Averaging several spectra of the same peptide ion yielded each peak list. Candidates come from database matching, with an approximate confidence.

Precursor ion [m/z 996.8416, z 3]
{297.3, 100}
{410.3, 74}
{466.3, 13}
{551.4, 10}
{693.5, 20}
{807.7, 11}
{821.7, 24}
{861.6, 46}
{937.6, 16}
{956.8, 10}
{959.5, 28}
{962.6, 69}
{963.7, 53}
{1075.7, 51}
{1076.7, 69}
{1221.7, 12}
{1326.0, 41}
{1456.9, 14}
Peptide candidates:
1) LPQAPGELPTLNDWEN[Deamidated]HLTTIFPEVR [0.65]
2) LPQAPGELPTLN[Deamidated]DWENHLTTIFPEVR [0.20]
Peak assignments for the first candidate: b4 (410.3); y8 (962.6); y8 13C (963.7); y9 (1075.7); y7 (861.6); y23++ (1326.0); y25+++ (959.5); b7 (693.5); y12 (1456.9)

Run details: Organism: Zea mays. Frag. method: HCD. Fragment tolerance: 0.5 m/z.